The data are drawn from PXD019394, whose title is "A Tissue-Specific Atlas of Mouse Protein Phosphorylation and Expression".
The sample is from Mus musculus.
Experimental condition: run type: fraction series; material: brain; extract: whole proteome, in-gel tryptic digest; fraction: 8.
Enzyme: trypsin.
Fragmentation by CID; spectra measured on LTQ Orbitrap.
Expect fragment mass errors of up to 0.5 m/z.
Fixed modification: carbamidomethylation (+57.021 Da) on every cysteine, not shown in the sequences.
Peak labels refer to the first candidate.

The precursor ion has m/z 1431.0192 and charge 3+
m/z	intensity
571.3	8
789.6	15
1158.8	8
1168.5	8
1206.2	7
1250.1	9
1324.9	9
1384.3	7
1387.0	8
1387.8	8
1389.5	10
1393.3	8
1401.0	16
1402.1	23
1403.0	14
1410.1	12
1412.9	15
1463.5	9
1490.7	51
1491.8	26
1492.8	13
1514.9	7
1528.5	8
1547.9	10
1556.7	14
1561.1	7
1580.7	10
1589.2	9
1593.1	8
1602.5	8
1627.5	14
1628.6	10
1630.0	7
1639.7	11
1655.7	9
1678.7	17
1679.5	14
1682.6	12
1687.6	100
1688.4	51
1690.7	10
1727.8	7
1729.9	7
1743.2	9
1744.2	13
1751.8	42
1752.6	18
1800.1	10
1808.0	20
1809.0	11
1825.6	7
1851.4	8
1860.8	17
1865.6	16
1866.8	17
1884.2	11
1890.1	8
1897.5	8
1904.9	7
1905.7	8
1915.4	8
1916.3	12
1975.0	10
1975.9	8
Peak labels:
571.3,y5
1904.9,y16
1639.7,y29^2
1751.8,y31^2 +KP
1168.5,y31^3
1206.2,y32^3 +I
1915.4,y34^2 +VD
1402.1,y37^3 +FNI
789.6,b7
1158.8,b21^2
1401.0,b25^2
1630.0,b29^2
1860.8,b33^2
1250.1,b23-NH3^2 or b23-H2O^2
1687.6,b30^2 or y30^2
1905.7,y16 iso1
Best match: SFNIVDIKPANMEELTEVITAAEFHPNSCN(+0.98)TFVYSSSK
Match probability: 25%
Next best: SFNIVDIKPAN(+0.98)MEELTEVITAAEFHPNSCNTFVYSSSK (prob. 20%); SFNIVDIKPANMEELTEVITAAEFHPN(+0.98)SCNTFVYSSSK (prob. 15%); SFNIVDIKPANMEELTEVITAAEFHPNSCNTFVYSSSK at M+1 (prob. 5%)
Precursor neutral mass: 4290.036 Da